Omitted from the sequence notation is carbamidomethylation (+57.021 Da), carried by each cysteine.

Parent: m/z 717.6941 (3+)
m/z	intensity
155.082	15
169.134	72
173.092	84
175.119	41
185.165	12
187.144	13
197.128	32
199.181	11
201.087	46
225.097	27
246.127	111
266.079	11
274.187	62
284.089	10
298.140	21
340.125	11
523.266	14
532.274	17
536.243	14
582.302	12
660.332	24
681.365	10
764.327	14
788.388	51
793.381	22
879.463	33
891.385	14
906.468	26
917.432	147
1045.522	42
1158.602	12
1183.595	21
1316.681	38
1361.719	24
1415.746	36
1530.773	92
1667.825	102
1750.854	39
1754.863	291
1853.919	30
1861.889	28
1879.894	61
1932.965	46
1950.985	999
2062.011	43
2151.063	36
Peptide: AEPVSHDVSALKEQQEEVR
Reliability: 99%
Other possibilities: nothing close
Modifications: none
Molecular formula: C90H147N27O34
Mass error: +0.0 ppm
Explained intensity: 83%
Protein: Uncharacterized protein (NEMVEDRAFT_v1g221287, A7T2A4)
Position in protein: 103-121
Stretches of unproven order: A1-E2, S9-A10
Annotated peaks:
mz,ion
169.134,PV-CO internal
173.092,a2
175.119,y1
197.128,PV internal
201.087,b2
225.097,SH internal
274.187,y2
298.140,b3
340.125,SHD internal
523.266,y8^2+
532.274,y4
536.243,PVSHD internal
660.332,y5
788.388,y6
917.432,y7
1045.522,y8
1158.602,y9
1316.681,y11
1415.746,y12
1530.773,y13
1667.825,y14
1754.863,y15
1853.919,y16
1932.965,y17-H2O
1950.985,y17
2062.011,y18-H2O
2151.063,p

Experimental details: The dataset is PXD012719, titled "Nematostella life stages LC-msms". The specimen is from Nematostella vectensis. Protease used: trypsin. Which instrument? Q Exactive. Fragment peaks have been charge-reduced to 1+ wherever their charge could be determined.